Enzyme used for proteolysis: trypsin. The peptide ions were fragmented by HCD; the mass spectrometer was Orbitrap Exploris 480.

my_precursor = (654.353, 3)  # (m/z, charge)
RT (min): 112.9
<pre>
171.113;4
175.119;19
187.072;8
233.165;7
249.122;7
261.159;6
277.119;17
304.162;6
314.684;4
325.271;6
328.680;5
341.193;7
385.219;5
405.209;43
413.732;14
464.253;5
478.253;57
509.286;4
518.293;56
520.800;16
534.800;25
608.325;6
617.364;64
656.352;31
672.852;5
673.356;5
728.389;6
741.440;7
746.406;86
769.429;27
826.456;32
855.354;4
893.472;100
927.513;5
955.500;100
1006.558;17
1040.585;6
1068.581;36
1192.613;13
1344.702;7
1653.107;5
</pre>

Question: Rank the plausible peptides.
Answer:
#1 PSRPAFLGELFEVLTER (firm, 99%)

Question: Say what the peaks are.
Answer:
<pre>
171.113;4 internal LG
175.119;19 y_1
187.072;8 internal GE
233.165;7 internal FL-CO
249.122;7 internal FE-CO
261.159;6 internal FL
277.119;17 internal FE
304.162;6 y_2
314.684;4 n/a
325.271;6 n/a
328.680;5 b_6++
341.193;7 b_3
385.219;5 b_7++
405.209;43 y_3
413.732;14 b_8++
464.253;5 n/a
478.253;57 b_9++
509.286;4 b_5
518.293;56 y_4
520.800;16 n/a
534.800;25 b_10++
608.325;6 b_11++
617.364;64 y_5
656.352;31 b_6
672.852;5 b_12++
673.356;5 b_12++ M+1
728.389;6 y_6-H2O
741.440;7 a_7
746.406;86 y_6
769.429;27 b_7
826.456;32 b_8
855.354;4 n/a
893.472;100 y_7
927.513;5 n/a
955.500;100 b_9
1006.558;17 y_8
1040.585;6 a_10
1068.581;36 b_10
1192.613;13 y_10
1344.702;7 b_12
1653.107;5 n/a
</pre>

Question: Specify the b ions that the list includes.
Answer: b3, b5, b6, b7, b8, b9, b10, b11 and b12.

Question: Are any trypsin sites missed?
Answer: No site was missed.

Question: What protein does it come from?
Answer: Malonyl-CoA decarboxylase (Pden_1720, A1B2S3), residues 10 to 26.